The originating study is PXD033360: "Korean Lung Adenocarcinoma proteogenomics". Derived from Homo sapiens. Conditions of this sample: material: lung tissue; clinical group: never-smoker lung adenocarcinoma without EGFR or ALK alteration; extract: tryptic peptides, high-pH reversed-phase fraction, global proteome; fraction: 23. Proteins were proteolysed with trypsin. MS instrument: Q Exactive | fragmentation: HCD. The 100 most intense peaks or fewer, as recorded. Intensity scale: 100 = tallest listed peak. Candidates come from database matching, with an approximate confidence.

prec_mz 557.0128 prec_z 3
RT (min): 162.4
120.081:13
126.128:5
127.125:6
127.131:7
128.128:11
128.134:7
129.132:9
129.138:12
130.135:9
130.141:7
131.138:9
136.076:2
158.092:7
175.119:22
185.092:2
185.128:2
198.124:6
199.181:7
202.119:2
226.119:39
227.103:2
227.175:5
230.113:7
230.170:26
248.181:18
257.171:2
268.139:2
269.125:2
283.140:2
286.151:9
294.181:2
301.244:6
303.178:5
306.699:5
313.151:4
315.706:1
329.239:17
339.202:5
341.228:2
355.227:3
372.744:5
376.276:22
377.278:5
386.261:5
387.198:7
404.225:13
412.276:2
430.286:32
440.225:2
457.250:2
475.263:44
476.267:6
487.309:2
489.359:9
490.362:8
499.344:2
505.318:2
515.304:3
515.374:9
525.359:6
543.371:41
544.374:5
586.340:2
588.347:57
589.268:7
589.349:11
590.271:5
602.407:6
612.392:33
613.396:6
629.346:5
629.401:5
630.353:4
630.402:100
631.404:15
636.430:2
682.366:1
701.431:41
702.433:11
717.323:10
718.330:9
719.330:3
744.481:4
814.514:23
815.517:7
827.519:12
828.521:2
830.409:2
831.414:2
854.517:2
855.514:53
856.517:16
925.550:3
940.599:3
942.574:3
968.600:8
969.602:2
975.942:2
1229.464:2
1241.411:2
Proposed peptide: (+229.16)-VTISPQLLLATQR
Probability: 99%
Chemical formula: C72[13C]4H134N19[15N]O21; Theoretical neutral mass: 1668.0137 Da; Precursor error: +1.7 ppm; Backbone bonds with an ion: 12 of 12; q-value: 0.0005; Protein: Metal transporter CNNM3 (CNNM3, Q8NE01); Location: 490-502; Species: Homo sapiens; Observed mass: 1668.017 Da; Residues the ladder does not order: none
Peak identities:
| m/z | ion |
|---|---|
| 126.13 | tag reporter |
| 127.13 | tag reporter |
| 127.13 | tag reporter |
| 128.13 | tag reporter |
| 128.13 | tag reporter |
| 129.13 | tag reporter |
| 129.14 | tag reporter |
| 130.14 | tag reporter |
| 130.14 | tag reporter |
| 131.14 | tag reporter |
| 158.09 | y1-NH3 |
| 175.12 | y1 |
| 185.09 | internal SP |
| 185.13 | internal LA |
| 198.12 | internal PQ-CO |
| 199.18 | internal LL-CO |
| 202.12 | internal TQ-CO |
| 226.12 | internal PQ |
| 227.18 | internal LL |
| 230.11 | internal TQ |
| 230.17 | whole tag |
| 286.15 | y2-NH3 |
| 301.24 | a1 |
| 303.18 | y2 |
| 313.15 | internal SPQ |
| 329.24 | b1 |
| 339.20 | internal PQL |
| 387.20 | y3-NH3 |
| 404.23 | y3 |
| 412.28 | b2-H2O |
| 430.29 | b2 |
| 457.25 | y4-H2O |
| 475.26 | y4 |
| 476.27 | y4 M+1 |
| 515.37 | a3 |
| 525.36 | b3-H2O |
| 543.37 | b3 |
| 544.37 | b3 M+1 |
| 588.35 | y5 |
| 589.35 | y5 M+1 |
| 602.41 | a4 |
| 612.39 | b4-H2O |
| 613.40 | b4-H2O M+1 |
| 630.40 | b4 |
| 631.40 | b4 M+1 |
| 701.43 | y6 |
| 702.43 | y6 M+1 |
| 814.51 | y7 |
| 815.52 | y7 M+1 |
| 827.52 | a6 |
| 828.52 | a6 M+1 |
| 855.51 | b6 |
| 856.52 | b6 M+1 |
| 925.55 | y8-NH3 |
| 940.60 | a7 |
| 942.57 | y8 |
| 968.60 | b7 |
| 969.60 | b7 M+1 |